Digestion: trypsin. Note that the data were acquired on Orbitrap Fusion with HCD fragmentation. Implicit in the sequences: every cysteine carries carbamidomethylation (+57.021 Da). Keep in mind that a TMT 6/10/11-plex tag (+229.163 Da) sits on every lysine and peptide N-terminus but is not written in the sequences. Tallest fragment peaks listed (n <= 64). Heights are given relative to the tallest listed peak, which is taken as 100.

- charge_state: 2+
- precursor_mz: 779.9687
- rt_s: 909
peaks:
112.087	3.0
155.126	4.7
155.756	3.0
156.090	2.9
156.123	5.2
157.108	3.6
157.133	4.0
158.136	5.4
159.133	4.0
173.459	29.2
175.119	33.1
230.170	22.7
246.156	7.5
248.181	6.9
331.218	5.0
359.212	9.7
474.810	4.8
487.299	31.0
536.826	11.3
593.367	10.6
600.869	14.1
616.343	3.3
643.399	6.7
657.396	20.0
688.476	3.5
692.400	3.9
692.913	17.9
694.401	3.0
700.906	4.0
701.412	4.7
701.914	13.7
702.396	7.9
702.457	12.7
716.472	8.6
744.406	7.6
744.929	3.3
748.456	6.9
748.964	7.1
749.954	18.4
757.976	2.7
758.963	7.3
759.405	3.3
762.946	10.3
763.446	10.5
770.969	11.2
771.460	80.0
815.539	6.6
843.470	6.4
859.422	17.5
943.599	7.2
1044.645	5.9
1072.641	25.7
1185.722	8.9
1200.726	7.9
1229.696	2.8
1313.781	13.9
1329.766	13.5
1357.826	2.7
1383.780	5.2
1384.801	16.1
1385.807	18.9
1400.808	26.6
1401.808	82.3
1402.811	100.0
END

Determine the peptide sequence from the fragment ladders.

The precursor sits at m/z 779.9687 with charge 2+, so the neutral mass is 1557.923 Da.

The y-ion series, read from the C-terminus, with a start of 19.018 (water plus a proton):
y1 175.119: +156.101 = R
y2 246.156: +71.037 = A
y4 487.299: +241.143 = a gap that may be L/I + Q (this step gives no order)
y5 616.343: +129.044 = E
y6 744.406: +128.063 = Q
y7 843.470: +99.064 = V
y8 1200.726: +357.256 = K(+229.16)
Gap between the last y ion and the whole peptide (MH+): 358.20 = E with the terminal +229.16

b series, N-terminal end first, starting from the mass of a proton (1.007):
b1 359.212: +358.205 = E with the terminal +229.16
b2 716.472: +357.260 = K(+229.16)
b3 815.539: +99.067 = V
b4 943.599: +128.060 = Q
b5 1072.641: +129.042 = E
b6 1185.722: +113.081 = L/I
b7 1313.781: +128.059 = Q
Step from the final b ion to the whole peptide (MH+ - H2O): 227.14 = a gap that may be A + R, or L/I + N, or Q + V (this step gives no order)

Result: EKVQELQAR, 1557.924 Da (calculated). The ladders do not distinguish L from I.

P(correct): 99%
What each peak is:
771.460,precursor-NH3²⁺
175.119,y(1)
487.299,y(4)
1072.641,b(5)
230.170,intact tag
657.396,b(7)²⁺
692.913,b(8)²⁺
600.869,y(8)²⁺
1313.781,b(7)
536.826,b(5)²⁺
770.969,precursor-H2O²⁺
593.367,b(6)²⁺
359.212,b(1)
1185.722,b(6)
716.472,b(2)
1200.726,y(8)
744.406,y(6)
246.156,y(2)
943.599,b(4)
815.539,b(3)
843.470,y(7)
1044.645,a(5)
331.218,a(1)
157.108,y(1)-H2O
688.476,a(2)
616.343,y(5)
112.087,imm R-NH3